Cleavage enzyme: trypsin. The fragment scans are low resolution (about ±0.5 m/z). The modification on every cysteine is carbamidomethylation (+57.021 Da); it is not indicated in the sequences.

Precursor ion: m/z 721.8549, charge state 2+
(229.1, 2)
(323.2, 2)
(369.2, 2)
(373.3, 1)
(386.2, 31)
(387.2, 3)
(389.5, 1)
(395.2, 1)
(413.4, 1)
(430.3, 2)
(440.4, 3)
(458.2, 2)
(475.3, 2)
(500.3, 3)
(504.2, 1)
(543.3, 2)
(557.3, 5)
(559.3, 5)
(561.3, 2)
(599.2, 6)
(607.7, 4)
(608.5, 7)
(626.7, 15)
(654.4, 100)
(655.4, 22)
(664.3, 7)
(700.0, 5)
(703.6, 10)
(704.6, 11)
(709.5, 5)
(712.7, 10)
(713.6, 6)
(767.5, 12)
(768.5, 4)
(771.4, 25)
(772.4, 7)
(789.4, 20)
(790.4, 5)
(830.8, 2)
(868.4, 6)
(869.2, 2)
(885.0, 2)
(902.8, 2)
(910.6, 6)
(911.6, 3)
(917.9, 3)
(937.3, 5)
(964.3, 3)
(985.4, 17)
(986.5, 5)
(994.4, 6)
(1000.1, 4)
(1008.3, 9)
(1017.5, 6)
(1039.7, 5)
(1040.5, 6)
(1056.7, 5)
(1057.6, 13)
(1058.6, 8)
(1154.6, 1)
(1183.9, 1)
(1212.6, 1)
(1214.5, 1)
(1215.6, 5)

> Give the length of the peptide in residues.
14 residues long.

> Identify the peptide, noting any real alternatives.
VEGTAW[+31.9898]LPGNPGGR
Estimated confidence: very likely, 90%
Other possibilities: none close

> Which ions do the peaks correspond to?
b2 = 229.1 | y4 = 386.2 | b4 = 387.2 | a5 = 430.3 | b5 = 458.2 | y5 = 500.3 | y6 = 557.3 | y12 2+ = 607.7 | y7 = 654.4 | y7 iso1 = 655.4 | p-H2O 2+ = 712.7 | y8 = 767.5 | y8 iso1 = 768.5 | b7-H2O = 771.4 | b7-H2O iso1 = 772.4 | b7 = 789.4 | b7 iso1 = 790.4 | b8-H2O = 868.4 | y9 = 985.4 | y9 iso1 = 986.5 | b10-NH3 = 1040.5 | y10 = 1056.7 | b10 = 1057.6 | b10 iso1 = 1058.6

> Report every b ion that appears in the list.
b2, b4, b5, b7 and b10.

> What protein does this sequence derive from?
Ataxin-1 (ATXN1, P54253), residues 40 to 53.

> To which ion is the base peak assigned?
m/z 654.4 is y7: the last 7 residues (PGNPGGR), charge 1+.